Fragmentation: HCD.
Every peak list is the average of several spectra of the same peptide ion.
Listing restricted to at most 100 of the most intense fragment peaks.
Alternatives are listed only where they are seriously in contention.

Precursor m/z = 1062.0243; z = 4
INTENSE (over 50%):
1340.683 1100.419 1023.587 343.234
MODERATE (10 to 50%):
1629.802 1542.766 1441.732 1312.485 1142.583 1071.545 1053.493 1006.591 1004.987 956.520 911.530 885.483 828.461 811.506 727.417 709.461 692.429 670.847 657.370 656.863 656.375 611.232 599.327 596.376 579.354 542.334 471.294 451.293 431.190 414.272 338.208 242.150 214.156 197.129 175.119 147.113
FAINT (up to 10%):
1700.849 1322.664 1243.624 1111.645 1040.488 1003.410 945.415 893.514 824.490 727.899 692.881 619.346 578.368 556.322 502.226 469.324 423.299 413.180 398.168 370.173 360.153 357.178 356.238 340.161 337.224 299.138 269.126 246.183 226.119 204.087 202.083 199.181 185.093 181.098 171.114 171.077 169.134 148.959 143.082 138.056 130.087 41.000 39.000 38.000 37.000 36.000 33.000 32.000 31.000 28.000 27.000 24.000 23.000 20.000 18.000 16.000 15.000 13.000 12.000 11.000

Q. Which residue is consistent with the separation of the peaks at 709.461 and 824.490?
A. Difference 115.029, in line with aspartate (D) (residue mass 115.027).

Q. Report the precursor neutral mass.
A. 4244.068 Da [(m/z − 1.00728) × 4].

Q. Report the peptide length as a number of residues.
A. 46 residues.

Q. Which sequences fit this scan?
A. QILLQIDSLSSGGAAAQSTSSDQSGAAASTTPTADAGTANAGAPVK
Match probability: 0.99

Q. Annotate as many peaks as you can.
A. y1 = 147.113; y2 = 246.183; y3 = 343.234; y4 = 414.272; y5 = 471.294; y6 = 542.334; y7 = 656.375; y8 = 727.417; y9 = 828.461; y10 = 885.483; y11 = 956.520; y12 = 1071.545; y13 = 1142.583; y14 = 1243.624; y15 = 1340.683; y15 2+ = 670.847; y16 = 1441.732; y17 = 1542.766; y18 = 1629.802; y19 = 1700.849; b2 = 242.150; b5 = 596.376; b6 = 709.461; b7 = 824.490; b8 = 911.530; b10 = 1111.645; y1-NH3 = 130.087; y15-H2O = 1322.664; b3-H2O = 337.224; b3-NH3 = 338.208; b4-NH3 = 451.293; b5-H2O = 578.368; b5-NH3 = 579.354; b6-NH3 = 692.429; b8-H2O = 893.514; b9-H2O = 1006.591; a2 = 214.156; int(AA) = 143.082; int(PV-CO) = 169.134; int(PV) = 197.129; int(SGG) = 202.083; int(GAP) = 226.119; int(QID) = 357.178

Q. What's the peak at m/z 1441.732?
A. m/z 1441.732 is assigned as y16, that is, the last 16 residues (TPTADAGTANAGAPVK), charge 1+.